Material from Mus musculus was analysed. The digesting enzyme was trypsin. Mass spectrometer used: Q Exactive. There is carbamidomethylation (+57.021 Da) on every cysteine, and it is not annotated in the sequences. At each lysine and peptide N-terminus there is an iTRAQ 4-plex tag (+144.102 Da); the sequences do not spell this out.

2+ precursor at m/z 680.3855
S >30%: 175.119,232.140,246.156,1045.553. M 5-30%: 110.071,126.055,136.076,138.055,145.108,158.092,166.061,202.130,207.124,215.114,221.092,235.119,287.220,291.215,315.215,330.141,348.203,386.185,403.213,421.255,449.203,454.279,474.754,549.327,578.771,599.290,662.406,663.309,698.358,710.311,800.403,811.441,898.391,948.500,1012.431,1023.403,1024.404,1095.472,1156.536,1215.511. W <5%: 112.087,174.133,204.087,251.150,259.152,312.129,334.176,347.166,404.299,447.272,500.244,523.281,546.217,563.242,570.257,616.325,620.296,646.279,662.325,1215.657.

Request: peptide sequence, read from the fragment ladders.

Precursor m/z 680.3855, charge 2+, neutral mass 1358.756 Da.

y series, C-terminal residue first, counted from water plus a proton (19.018):
y1 175.119: +156.101 = R
y2 246.156: +71.037 = A
y ion 599.290: +353.134 = a gap (residues unknown)
y ion 698.358: +99.068 = V
y ion 811.441: +113.083 = L/I
y ion 948.500: +137.059 = H
y ion 1045.553: +97.053 = P
Whole peptide (MH+) minus the last y ion: 314.21 = perhaps A + V, or G + L/I, after taking off the terminal +144.10 (order unknown)

b-ion series, N-terminus onward, starting at 1.007 (a proton):
b1 202.130: +201.123 = G with the terminal +144.10
b2 315.215: +113.085 = L/I
b4 549.327: +234.112 = perhaps A + Y, or F + S, or H + P (order unknown)
b5 662.406: +113.079 = L/I

These singly charged ions give only part of the sequence: GLPHLV[353.134 Da]AR. Each L may be isoleucine.

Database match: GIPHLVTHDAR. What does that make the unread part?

- THD: calculated 353.134, observed 353.134
Calculated mass 1358.754 Da; observed 1358.756 Da.

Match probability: 99%
Assignments: 110.071 immonium H, 112.087 immonium R-NH3, 145.108 tag ion, 158.092 y(1)-NH3, 174.133 a(1), 175.119 y(1), 202.130 b(1), 246.156 y(2), 287.220 a(2), 315.215 b(2), 348.203 int(IPH), 447.272 int(PHLV), 474.754 y(8)++, 523.281 y(9)++, 549.327 b(4), 599.290 y(5), 662.406 b(5), 698.358 y(6), 811.441 y(7), 948.500 y(8), 1045.553 y(9)